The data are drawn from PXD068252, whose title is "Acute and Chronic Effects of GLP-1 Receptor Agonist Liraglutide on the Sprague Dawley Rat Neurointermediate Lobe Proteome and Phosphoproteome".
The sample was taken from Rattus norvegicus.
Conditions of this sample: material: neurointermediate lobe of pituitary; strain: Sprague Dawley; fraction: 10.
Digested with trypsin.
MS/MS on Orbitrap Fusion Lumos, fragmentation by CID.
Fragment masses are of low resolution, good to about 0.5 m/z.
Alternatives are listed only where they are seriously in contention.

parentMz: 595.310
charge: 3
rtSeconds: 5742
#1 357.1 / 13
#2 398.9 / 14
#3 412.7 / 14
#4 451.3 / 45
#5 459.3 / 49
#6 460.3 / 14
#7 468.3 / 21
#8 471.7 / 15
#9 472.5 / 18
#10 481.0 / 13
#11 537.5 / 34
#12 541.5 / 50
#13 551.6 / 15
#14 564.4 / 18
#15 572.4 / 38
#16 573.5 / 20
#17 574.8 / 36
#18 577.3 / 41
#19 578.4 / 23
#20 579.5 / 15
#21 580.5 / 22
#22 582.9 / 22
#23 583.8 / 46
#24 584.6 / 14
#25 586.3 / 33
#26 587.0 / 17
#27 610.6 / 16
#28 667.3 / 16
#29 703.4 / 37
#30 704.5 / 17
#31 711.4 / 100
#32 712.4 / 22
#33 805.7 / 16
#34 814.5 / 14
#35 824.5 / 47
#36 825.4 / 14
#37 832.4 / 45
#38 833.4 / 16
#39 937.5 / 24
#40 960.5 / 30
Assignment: (+304.21)-YQDIQEMIFHR
Certainty: 0.99
Mods: a TMTpro tag on the N-terminus; Chemical formula: C74[13C]7H123N19[15N]2O22S; Bonds covered: 8 of 10; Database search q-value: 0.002; Precursor neutral mass: 1782.908 Da; Residues whose order the peaks leave open: Q2-D3, F9-H10
Labelled peaks:
  459.3 y3
  572.4 y4
  703.4 y5
  832.4 y6
  960.5 y7
  481.0 y7++
  537.5 y8++
  468.3 b1
  711.4 b3
  824.5 b4
  541.5 b6++
  805.7 b10++
  471.7 y7-H2O++
  460.3 y3 M+1
  704.5 y5 M+1
  712.4 b3 M+1
  825.4 b4 M+1
  833.4 y6 M+1